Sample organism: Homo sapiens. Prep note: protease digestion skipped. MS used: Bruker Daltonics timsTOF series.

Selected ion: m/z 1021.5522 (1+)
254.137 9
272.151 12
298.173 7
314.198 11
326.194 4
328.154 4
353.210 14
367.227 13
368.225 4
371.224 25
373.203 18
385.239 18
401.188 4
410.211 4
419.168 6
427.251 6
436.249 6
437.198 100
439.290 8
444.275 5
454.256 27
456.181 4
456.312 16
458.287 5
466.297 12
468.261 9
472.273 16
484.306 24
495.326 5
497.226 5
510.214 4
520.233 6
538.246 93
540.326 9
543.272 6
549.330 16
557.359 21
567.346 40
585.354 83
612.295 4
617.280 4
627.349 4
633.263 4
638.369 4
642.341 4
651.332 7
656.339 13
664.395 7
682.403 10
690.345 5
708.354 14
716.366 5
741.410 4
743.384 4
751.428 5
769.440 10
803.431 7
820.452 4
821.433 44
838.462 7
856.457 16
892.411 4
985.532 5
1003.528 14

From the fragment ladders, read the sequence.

Precursor (1+) at m/z 1021.5522: neutral mass 1020.545 Da.

From the C-terminus, the y series, with water plus one proton (19.018) as its origin:
y 437.198: +418.180 = a gap, not read here
y 538.246: +101.048 = T
y 651.332: +113.086 = L/I
y 708.354: +57.022 = G
y 821.433: +113.079 = L/I
Last y ion to whole peptide (MH+): 200.12 = a gap that may be L/I + S, or T + V (this step gives no order)

From a start of one proton (1.007), the b ions read from the N-terminal end:
b 314.198: +313.191 = a gap, not read here
b 371.224: +57.026 = G
b 484.306: +113.082 = L/I
b 585.354: +101.048 = T
b 682.403: +97.049 = P
b 769.440: +87.037 = S
b 856.457: +87.017 = S
Last b ion to whole peptide (MH+, less water): 147.08 = F

That gives [gap 200.12]LGLTPSSF; these steps do not settle the rest. L is written for L/I.

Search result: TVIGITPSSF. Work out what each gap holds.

The gap of 200.12 is TV, calculated 200.116.
Its calculated mass is 1020.549 Da, and the precursor gives 1020.545.

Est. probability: 0.99
Ions assigned: y_4 = 437.198; y_5 = 538.246; y_6 = 651.332; y_7 = 708.354; y_8 = 821.433; b_3 = 314.198; b_4 = 371.224; b_5 = 484.306; b_6 = 585.354; b_7 = 682.403; b_8 = 769.440; b_9 = 856.457; y_5-H2O = 520.233; y_7-H2O = 690.345; y_8-H2O = 803.431; b_5-H2O = 466.297; b_6-H2O = 567.346; b_7-H2O = 664.395; b_8-H2O = 751.428; b_9-H2O = 838.462; a_5 = 456.312; a_6 = 557.359; precursor-H2O = 1003.528; IGIT internal = 385.239